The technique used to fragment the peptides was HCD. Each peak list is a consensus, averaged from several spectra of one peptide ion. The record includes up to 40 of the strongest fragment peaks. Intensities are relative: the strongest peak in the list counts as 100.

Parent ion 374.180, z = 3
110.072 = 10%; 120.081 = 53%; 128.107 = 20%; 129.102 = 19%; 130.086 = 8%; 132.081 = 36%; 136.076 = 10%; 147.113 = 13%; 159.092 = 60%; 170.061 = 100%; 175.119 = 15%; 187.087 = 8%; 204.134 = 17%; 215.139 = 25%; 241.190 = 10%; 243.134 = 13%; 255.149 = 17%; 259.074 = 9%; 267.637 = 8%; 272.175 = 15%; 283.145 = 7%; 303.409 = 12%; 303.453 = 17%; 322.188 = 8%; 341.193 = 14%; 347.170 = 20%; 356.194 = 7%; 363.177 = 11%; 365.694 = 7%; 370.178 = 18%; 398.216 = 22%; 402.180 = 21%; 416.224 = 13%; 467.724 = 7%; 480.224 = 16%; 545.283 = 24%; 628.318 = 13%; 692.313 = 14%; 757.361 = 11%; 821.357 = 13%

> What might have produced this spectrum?
1) WIEM(+15.99)FGHGK	99%

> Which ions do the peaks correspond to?
147.113 is y1, 204.134 is y2, 341.193 is y3, 398.216 is y4, 545.283 is y5, 692.313 is y6, 821.357 is y7, 467.724 is y8++, 129.102 is y1-H2O, 130.086 is y1-NH3, 628.318 is y6-CH4SO, 757.361 is y7-CH4SO, 402.180 is y7-H2O++, 272.175 is a2, 110.072 is immonium H, 120.081 is immonium F, 159.092 is immonium W

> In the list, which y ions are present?
y1, y2, y3, y4, y5, y6, y7 and y8.

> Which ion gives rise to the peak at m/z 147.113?
The annotation at m/z 147.113 is y1, which stands for the last residue (K), charge 1+.